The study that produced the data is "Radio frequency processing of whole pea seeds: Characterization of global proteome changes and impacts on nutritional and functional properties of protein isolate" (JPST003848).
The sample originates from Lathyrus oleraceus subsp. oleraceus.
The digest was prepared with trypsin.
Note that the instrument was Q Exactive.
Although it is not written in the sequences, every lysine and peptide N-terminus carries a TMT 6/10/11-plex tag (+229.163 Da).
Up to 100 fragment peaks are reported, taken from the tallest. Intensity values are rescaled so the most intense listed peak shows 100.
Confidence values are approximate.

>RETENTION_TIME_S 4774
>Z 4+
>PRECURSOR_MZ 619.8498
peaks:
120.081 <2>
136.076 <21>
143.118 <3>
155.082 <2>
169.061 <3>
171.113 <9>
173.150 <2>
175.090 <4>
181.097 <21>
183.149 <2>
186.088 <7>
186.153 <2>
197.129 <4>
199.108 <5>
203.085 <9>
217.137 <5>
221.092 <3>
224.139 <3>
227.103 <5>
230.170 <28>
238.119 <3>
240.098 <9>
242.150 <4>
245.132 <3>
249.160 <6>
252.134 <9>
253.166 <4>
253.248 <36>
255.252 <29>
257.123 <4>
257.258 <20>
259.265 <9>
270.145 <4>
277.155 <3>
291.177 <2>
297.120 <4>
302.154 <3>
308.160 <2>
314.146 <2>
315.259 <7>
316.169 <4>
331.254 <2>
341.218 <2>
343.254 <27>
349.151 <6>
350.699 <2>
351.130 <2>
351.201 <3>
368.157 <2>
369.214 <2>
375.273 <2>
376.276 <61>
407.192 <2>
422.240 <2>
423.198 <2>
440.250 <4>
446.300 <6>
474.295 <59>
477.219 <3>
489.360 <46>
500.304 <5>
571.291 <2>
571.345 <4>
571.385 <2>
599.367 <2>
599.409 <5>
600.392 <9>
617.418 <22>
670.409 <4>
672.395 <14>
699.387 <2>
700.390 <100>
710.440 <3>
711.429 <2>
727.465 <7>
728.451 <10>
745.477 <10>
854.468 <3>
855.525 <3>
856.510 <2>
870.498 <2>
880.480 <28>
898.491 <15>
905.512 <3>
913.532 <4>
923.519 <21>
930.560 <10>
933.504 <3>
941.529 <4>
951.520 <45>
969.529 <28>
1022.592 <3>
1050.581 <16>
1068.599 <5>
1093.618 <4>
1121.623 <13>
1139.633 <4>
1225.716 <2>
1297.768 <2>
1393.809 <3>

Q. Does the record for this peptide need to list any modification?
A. No, nothing to report.

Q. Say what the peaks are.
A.
- y1, 376.276
- y2, 489.360
- y3, 617.418
- y4, 745.477
- y6, 930.560
- y7, 1093.618
- b1, 343.254
- b2, 474.295
- b3, 571.345
- b4, 700.390
- b6, 898.491
- b7, 969.529
- b8, 1068.599
- b9, 1139.633
- y3-H2O, 599.409
- y3-NH3, 600.392
- y4-H2O, 727.465
- y4-NH3, 728.451
- y5-NH3, 856.510
- y6-NH3, 913.532
- b6-H2O, 880.480
- b7-H2O, 951.520
- b8-H2O, 1050.581
- b9-H2O, 1121.623
- a1, 315.259
- a2, 446.300
- a4, 672.395
- a6, 870.498
- a7, 941.529
- AV-CO internal, 143.118
- AV internal, 171.113
- AM-CO internal, 175.090
- PT-H2O internal, 181.097
- GQ internal, 186.088
- PT internal, 199.108
- AM internal, 203.085
- ML-CO internal, 217.137
- YG internal, 221.092
- PE internal, 227.103
- QL internal, 242.150
- ML internal, 245.132
- LY-CO internal, 249.160
- PTA-H2O internal, 252.134
- QQ internal, 257.123
- PTA internal, 270.145
- LY internal, 277.155
- VAM internal, 302.154
- GQQ internal, 314.146
- AML internal, 316.169
- YGQ internal, 349.151
- PTAV internal, 369.214
- PTAVA internal, 440.250
- PTAVAM internal, 571.291
- Y immonium, 136.076
- cleaved tag, 230.170

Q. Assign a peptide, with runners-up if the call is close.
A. {"LMPEPTAVAMLYGQQQLK": "99%"}

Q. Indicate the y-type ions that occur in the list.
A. y1, y2, y3, y4, y6 and y7.

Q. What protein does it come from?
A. Heat shock 70 kDa protein 8 (KIW84_065475, A0A9D5A9T4, Pisum sativum), residues 9 to 26.